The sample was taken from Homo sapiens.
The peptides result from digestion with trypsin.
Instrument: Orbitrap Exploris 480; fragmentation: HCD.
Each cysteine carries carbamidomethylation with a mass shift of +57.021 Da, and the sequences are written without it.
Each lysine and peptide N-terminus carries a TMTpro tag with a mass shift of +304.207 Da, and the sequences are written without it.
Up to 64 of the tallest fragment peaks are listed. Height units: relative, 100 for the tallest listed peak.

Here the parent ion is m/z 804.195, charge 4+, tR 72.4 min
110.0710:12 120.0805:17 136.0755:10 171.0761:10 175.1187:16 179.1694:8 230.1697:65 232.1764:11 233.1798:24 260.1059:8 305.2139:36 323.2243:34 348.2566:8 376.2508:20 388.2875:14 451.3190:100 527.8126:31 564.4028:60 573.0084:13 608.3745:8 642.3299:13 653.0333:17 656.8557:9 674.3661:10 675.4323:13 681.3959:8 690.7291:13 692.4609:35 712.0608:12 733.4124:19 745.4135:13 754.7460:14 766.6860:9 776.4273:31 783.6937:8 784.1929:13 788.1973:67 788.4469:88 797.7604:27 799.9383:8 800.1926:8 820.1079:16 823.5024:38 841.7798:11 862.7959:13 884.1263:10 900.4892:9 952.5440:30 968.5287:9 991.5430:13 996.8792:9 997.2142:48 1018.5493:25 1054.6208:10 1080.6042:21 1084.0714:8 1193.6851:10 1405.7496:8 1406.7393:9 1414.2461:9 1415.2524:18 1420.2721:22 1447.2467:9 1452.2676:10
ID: AMKDEEKM(ox)ELQEMQLK (low); AMKDEEKM(ox)EIQEMQLK (low)
These differ only by I and L, which have the same mass.
Observed mass: 3212.751 Da
Interpreted peaks, assuming the first: 305.2139 = whole tag, 348.2566 = a1, 376.2508 = b1, 451.3190 = y1, 527.8126 = b4(2+), 564.4028 = y2, 656.8557 = b6(2+), 674.3661 = b9(3+), 675.4323 = y3-17, 692.4609 = y3, 712.0608 = b10(3+), 754.7460 = b11(3+), 788.1973 = prec-64(4+), 788.4469 = prec-64(4+) M+1, 797.7604 = b12(3+), 799.9383 = prec-17(4+), 800.1926 = prec-17(4+) M+1, 823.5024 = y4, 884.1263 = b14(3+), 952.5440 = y5, 1054.6208 = b4, 1080.6042 = y6, 1193.6851 = y7